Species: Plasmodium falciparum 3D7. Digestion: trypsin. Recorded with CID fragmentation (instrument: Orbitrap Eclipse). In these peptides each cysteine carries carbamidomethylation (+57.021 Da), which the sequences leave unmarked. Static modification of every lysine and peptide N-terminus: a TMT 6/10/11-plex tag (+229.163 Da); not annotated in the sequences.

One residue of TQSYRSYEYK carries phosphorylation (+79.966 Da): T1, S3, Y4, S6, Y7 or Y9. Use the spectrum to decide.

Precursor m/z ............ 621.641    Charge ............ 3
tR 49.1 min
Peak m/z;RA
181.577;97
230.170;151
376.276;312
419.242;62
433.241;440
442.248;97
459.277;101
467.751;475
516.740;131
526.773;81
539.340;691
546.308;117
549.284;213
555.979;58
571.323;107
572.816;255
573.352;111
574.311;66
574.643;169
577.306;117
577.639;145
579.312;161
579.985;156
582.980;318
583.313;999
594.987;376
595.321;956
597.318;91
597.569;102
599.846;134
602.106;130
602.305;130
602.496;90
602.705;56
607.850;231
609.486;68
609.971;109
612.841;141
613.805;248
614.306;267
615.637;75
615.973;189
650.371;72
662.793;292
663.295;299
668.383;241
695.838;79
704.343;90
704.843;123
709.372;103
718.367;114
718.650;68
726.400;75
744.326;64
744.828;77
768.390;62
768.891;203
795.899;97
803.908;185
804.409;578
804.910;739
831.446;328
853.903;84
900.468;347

The position is S6, as in TQSYRS[Phospho]YEYK. b6++ at 516.740 and y4 at 831.446: consistent with S6, not with Y7. Supporting ion data: b5++ at 433.241 and b4 at 709.372. Fit: S6, not Y4. There is a fit between b5++ at 433.241, b3 at 546.308 and b4 at 709.372 and S6, and none between b5++ at 433.241, b3 at 546.308 and b4 at 709.372 and S3.

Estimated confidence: 99%
Fragment annotation:
tag ion	230.17
y1	376.28
b5++	433.24
b2-NH3	442.25
b2	459.28
b6-H3PO4++	467.75
b6++	516.74
y2	539.34
b3	546.31
b7-H3PO4++	549.28
b8-H3PO4++	613.81
b8-H3PO4++ 13C	614.31
precursor-H2O+++	615.64
precursor-NH3+++	615.97
y3-H2O	650.37
b8++	662.79
b8++ 13C	663.30
y3	668.38
b4	709.37
b9++	744.33
b9++ 13C	744.83
y4	831.45
y5-H3PO4	900.47